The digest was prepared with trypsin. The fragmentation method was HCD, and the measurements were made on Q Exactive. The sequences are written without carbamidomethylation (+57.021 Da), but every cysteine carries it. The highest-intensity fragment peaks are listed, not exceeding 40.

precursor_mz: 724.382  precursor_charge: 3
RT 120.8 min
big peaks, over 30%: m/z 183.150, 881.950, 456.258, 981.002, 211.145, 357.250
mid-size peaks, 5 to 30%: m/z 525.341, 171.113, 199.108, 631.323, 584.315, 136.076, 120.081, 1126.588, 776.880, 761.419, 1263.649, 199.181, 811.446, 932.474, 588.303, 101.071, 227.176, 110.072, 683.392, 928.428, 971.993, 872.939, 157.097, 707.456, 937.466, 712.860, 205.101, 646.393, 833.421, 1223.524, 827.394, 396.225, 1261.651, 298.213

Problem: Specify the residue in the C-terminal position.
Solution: Arginine, written R.

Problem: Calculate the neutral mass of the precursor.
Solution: 2170.124 Da. Working: subtract the proton mass 1.00728 from the m/z, then multiply by 3.

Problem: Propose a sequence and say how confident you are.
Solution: PLPTPIGTMHSEVQVQPPSR
Posterior probability: 0.99

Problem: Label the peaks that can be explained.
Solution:
- 101.071: imm. Q
- 110.072: imm. H
- 171.113: internal IG
- 183.150: a2
- 199.108: internal PT
- 211.145: b2
- 456.258: y4
- 584.315: y5
- 631.323: b12 2+
- 683.392: y6
- 776.880: y14 2+
- 811.446: y7
- 833.421: y15 2+
- 872.939: y16-H2O 2+
- 881.950: y16 2+
- 932.474: y17 2+
- 971.993: y18-H2O 2+
- 981.002: y18 2+
- 1126.588: y10
- 1263.649: y11

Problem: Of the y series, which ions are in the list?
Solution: y4, y5, y6, y7, y10, y11, y14, y15, y16, y17 and y18.

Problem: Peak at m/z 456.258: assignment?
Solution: Peak m/z 456.258 -> y4: the last 4 residues (PPSR), charge 1+.

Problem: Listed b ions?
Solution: b2 and b12.